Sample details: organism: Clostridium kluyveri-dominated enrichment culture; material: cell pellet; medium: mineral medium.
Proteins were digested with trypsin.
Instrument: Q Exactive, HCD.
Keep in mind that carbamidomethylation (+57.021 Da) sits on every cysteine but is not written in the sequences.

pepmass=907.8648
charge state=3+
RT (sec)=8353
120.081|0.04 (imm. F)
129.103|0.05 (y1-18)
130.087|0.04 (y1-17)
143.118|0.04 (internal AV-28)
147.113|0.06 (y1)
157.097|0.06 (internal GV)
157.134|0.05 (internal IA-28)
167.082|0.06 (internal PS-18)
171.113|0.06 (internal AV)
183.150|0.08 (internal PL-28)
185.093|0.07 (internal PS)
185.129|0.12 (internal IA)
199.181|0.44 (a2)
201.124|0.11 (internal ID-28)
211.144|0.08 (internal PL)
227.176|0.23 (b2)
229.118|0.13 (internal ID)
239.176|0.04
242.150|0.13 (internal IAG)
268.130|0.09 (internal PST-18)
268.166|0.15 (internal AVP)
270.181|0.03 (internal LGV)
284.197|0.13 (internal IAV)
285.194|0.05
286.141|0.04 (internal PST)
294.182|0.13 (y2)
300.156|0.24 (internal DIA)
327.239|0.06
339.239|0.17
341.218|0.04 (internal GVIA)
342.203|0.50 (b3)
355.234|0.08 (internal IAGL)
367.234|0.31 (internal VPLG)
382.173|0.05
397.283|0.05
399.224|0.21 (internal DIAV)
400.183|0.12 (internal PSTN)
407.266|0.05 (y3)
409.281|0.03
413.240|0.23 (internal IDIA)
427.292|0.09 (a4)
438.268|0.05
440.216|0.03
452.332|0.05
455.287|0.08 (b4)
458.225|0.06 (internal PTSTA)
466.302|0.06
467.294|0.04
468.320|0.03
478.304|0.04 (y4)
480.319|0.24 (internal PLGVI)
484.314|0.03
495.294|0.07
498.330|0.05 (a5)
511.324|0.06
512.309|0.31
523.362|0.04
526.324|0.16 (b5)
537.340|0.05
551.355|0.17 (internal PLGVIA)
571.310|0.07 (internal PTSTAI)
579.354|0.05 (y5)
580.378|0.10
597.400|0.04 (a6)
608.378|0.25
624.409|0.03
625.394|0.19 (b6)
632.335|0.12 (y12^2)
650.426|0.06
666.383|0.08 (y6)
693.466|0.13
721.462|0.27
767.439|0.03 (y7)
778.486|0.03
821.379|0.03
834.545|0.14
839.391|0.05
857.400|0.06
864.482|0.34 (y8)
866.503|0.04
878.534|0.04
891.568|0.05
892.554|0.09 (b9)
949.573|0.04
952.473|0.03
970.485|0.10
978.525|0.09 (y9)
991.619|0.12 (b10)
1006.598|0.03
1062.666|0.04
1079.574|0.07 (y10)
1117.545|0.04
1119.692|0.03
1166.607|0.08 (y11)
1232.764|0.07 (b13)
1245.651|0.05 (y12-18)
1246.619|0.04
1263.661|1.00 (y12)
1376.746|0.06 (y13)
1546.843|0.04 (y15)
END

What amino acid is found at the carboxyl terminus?
The residue is lysine (K).

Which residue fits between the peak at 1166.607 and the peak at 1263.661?
The difference is 97.054, which corresponds to proline (P), residue mass 97.053.

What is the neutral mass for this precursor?
It is 2720.573 Da, since (m/z − 1.00728) × 3 gives that value.

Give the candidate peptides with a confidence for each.
LIDIAVPLGVIAGLIPSTNPTSTAIFK
Estimated confidence: 0.99

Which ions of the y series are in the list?
y1, y2, y3, y4, y5, y6, y7, y8, y9, y10, y11, y12, y13 and y15.

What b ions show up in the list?
b2, b3, b4, b5, b6, b9, b10 and b13.